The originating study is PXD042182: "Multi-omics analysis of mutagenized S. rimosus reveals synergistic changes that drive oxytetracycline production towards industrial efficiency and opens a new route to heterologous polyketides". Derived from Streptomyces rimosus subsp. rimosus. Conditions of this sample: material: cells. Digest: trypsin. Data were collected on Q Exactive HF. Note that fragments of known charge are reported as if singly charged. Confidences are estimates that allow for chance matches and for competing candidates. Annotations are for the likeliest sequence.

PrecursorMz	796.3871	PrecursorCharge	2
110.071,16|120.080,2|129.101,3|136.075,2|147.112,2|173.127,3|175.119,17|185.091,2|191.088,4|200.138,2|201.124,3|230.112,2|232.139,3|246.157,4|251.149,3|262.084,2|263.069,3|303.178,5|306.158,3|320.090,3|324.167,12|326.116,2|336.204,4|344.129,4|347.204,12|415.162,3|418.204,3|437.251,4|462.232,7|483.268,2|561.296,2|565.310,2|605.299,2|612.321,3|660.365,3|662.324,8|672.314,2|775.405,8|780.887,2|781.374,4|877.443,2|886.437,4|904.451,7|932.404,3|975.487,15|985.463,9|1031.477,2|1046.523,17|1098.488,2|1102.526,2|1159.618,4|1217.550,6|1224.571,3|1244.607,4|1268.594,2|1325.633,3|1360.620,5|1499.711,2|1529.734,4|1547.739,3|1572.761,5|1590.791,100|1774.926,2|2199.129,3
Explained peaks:
- 175.119: y(1)
- 605.299: y(5)
- 662.324: y(6)
- 775.405: y(7)
- 904.451: y(8)
- 975.487: y(9)
- 1046.523: y(10)
- 1159.618: y(11)
- 886.437: y(8)-H2O
- 344.129: b(3)-H2O
- 415.162: b(4)-H2O
Suggested sequence: EMTALAAEIGNTNTR (confidence 99%)
Mods: none
Precursor mass error: -4.7 ppm
Bond coverage: 8 of 14
From protein: Uncharacterized protein (SRIMR7_41315, A0ABY3ZEN3)
Location: 95-109
Residues the ladder does not order: E1-A4, N11-T14